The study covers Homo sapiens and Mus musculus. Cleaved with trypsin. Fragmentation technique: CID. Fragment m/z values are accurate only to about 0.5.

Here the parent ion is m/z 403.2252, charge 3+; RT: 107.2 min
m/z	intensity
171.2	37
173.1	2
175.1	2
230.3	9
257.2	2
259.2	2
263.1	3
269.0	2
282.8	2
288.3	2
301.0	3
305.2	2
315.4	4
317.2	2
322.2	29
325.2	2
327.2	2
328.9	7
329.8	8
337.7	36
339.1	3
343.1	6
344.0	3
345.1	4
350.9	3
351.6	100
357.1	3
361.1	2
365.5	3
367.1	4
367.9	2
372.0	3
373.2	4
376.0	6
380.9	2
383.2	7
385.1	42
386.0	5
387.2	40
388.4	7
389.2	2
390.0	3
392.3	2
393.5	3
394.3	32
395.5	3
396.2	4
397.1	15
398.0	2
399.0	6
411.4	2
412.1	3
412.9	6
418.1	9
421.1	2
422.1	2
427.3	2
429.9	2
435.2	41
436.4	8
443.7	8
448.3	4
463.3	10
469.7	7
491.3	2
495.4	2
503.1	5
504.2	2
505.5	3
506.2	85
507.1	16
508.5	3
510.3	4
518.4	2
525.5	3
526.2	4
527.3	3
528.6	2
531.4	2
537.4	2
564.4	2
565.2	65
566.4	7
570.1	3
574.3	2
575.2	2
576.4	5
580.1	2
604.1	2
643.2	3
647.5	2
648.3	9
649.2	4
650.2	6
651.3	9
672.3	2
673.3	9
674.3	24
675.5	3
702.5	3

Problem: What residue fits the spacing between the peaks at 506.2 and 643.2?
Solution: That is a gap of 137.0, so it matches histidine (H) (residue mass 137.1).

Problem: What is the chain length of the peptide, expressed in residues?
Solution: The peptide has 8 residues.

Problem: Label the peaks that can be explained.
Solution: 322.2 (y_5(2+)); 351.6 (b_4(2+)); 387.2 (b_5(2+)); 397.1 (p-H2O(3+)); 418.1 (b_2); 435.2 (y_3); 436.4 (y_3 13C); 443.7 (b_6(2+)); 506.2 (y_4); 507.1 (y_4 13C); 565.2 (b_3); 643.2 (y_5)

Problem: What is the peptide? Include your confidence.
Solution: [TMT6plex]-GMFHALFR (95%)